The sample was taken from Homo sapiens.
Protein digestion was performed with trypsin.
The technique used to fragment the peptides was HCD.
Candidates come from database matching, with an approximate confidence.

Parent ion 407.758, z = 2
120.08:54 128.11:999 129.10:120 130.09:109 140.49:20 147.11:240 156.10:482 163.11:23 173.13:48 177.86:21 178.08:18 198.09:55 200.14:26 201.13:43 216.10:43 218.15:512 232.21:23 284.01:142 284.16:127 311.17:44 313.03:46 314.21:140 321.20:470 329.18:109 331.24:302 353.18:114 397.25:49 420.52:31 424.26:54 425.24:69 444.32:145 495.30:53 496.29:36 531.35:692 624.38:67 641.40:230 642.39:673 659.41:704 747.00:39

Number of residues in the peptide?
Length: 7 residues.

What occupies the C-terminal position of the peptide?
Lysine (K)

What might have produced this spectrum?
1. (ac)-LQSLLAK, 0.99

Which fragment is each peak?
147.11 -> y1 | 218.15 -> y2 | 331.24 -> y3 | 444.32 -> y4 | 531.35 -> y5 | 659.41 -> y6 | 156.10 -> b1 | 284.16 -> b2 | 129.10 -> y1-H2O | 130.09 -> y1-NH3 | 200.14 -> y2-H2O | 201.13 -> y2-NH3 | 314.21 -> y3-NH3 | 641.40 -> y6-H2O | 642.39 -> y6-NH3 | 321.20 -> y6-H2O++ | 353.18 -> b3-H2O | 128.11 -> a1 | 198.09 -> QS-H2O internal | 216.10 -> QS internal | 311.17 -> QSL-H2O internal | 329.18 -> QSL internal